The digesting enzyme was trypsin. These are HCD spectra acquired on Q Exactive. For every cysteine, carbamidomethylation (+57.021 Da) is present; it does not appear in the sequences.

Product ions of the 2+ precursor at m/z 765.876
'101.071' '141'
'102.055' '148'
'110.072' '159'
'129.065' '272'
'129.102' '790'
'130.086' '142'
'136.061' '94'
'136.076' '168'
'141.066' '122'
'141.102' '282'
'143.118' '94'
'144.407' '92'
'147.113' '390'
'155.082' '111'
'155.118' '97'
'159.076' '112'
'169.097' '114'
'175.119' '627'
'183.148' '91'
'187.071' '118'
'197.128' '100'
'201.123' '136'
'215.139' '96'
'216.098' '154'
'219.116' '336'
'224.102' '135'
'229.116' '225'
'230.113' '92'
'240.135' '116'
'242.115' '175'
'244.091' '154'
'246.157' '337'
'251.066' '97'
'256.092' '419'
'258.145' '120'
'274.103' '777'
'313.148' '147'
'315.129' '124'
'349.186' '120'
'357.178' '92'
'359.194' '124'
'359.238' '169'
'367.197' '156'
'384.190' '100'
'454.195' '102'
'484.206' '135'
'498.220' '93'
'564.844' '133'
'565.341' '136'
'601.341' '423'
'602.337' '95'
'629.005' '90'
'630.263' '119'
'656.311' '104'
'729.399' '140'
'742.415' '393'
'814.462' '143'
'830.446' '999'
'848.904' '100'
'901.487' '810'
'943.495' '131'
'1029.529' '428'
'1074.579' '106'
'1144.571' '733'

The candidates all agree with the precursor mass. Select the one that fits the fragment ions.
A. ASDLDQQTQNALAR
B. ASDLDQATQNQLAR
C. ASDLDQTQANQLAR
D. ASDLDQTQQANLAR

The answer is B. Number of matched b and y ions: 9 for A, 12 for B, 10 for C and 9 for D.

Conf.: near certain, 99%
Annotated peaks:
m/z 101.071: immonium Q
m/z 141.066: b2-H2O
m/z 159.076: b2
m/z 175.119: y1
m/z 201.123: internal DL-CO
m/z 216.098: internal DQ-CO
m/z 229.116: internal DL
m/z 230.113: internal TQ
m/z 244.091: internal DQ
m/z 246.157: y2
m/z 256.092: b3-H2O
m/z 274.103: b3
m/z 315.129: internal DQA
m/z 357.178: internal LDQ
m/z 359.238: y3
m/z 484.206: b5-H2O
m/z 601.341: y5
m/z 630.263: b6
m/z 729.399: y6
m/z 830.446: y7
m/z 901.487: y8
m/z 1029.529: y9
m/z 1144.571: y10